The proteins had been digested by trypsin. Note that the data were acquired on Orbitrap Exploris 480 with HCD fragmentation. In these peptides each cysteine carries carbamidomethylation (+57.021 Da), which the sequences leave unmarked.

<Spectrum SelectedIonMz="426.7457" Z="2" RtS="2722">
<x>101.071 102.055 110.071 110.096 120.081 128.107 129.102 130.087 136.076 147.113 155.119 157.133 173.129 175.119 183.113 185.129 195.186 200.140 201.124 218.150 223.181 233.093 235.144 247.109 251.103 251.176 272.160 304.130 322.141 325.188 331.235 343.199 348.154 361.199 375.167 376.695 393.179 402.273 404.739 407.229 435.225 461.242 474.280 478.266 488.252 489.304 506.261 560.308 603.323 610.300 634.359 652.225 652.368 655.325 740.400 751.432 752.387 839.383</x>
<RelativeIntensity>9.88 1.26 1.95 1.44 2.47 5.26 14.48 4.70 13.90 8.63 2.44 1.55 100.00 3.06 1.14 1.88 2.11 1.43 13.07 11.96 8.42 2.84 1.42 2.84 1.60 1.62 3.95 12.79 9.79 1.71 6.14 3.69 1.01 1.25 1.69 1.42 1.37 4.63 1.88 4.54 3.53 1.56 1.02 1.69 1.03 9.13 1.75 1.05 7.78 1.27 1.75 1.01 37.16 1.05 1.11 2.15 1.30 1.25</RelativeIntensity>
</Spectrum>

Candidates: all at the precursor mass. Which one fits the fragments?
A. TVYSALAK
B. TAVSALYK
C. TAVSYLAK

Choose A, TVYSALAK. Match counts for b and y ions: 8 for A, 3 for B and 5 for C.

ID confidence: 99%
Assignments:
  173.129 a2
  652.368 y6
  129.102 y1-H2O
  136.076 immonium Y
  201.124 b2
  304.130 int. YSA-H2O
  218.150 y2
  322.141 int. YSA
  489.304 y5
  147.113 y1
  331.235 y3
  130.087 y1-NH3
  402.273 y4
  272.160 int. SAL
  343.199 int. SALA
  435.225 int. YSAL
  233.093 int. YS-H2O
  751.432 y7
  185.129 int. AL
  634.359 y6-H2O
  251.103 int. YS
  157.133 int. AL-CO
  200.140 y2-H2O
  183.113 b2-H2O